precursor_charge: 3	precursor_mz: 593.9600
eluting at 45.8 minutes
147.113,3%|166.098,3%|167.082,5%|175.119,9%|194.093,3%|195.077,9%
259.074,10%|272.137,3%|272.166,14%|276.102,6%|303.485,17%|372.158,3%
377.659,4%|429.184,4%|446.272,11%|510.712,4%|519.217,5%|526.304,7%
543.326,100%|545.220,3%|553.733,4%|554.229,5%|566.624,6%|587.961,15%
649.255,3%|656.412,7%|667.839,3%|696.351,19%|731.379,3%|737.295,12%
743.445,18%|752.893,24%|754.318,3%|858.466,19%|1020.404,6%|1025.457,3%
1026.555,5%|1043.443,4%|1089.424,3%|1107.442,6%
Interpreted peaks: -
First choice: no peptide assigned
Neutral mass: 1778.858 Da

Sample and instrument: The sample was taken from Drosophila melanogaster. Peptides were produced with trypsin as the protease. The mass spectrometer used was Q Exactive HF, with HCD as the fragmentation method.